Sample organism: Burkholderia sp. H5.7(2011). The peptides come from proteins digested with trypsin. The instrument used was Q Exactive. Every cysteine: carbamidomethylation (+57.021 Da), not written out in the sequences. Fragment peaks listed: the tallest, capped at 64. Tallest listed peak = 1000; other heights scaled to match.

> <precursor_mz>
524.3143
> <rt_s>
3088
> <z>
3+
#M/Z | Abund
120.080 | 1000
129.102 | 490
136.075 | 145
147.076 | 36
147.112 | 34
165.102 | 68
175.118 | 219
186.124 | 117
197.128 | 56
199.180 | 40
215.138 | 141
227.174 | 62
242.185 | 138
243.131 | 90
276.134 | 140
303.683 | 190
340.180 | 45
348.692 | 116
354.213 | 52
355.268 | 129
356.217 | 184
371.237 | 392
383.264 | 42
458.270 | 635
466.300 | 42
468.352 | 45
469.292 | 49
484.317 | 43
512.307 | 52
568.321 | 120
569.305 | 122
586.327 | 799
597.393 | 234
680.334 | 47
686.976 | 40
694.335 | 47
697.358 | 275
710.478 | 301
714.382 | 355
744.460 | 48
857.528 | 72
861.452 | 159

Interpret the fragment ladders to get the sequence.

At charge 3+, a precursor m/z of 524.3143 gives a neutral mass of 1569.921 Da.

Beginning at water plus a proton (19.018), read the y ions from the C-terminus:
y1 175.118: +156.100 = R
y3 371.237: +196.119 = perhaps P + V (order unknown)
y4 458.270: +87.033 = S
y5 586.327: +128.057 = Q
y6 714.382: +128.055 = Q
y7 861.452: +147.070 = F
Subtract the last y ion from the whole peptide (MH+): 709.48 = residues not identified by this step

Stepping through the b ions from the N-terminus, beginning from a proton (1.007):
b2 242.185: +241.178 = perhaps K + L/I (order unknown)
b3 355.268: +113.083 = L/I
b4 468.352: +113.084 = L/I
b5 597.393: +129.041 = E
b6 710.478: +113.085 = L/I

Putting the steps together: (241.178 Da)LLELFQQS(196.119 Da)R. This is not a full sequence. I and L are not distinguished.

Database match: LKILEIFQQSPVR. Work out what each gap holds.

241.178: LK, 241.179 by calculation
196.119: PV, 196.121 by calculation
The whole peptide comes to 1569.924 Da, against 1569.921 measured.

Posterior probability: 0.99
Explained peaks:
120.080	imm. F
586.327	y5
458.270	y4
371.237	y3
714.382	y6
710.478	b6
697.358	y6-NH3
597.393	b5
175.118	y1
356.217	int ILE
861.452	y7
215.138	int LE-CO
276.134	int FQ
242.185	b2
355.268	b3
569.305	y5-NH3
568.321	y5-H2O
186.124	y3++
348.692	y6-H2O++
243.131	int LE
227.174	int IL
197.128	int PV
354.213	y3-NH3
468.352	b4
199.180	int IL-CO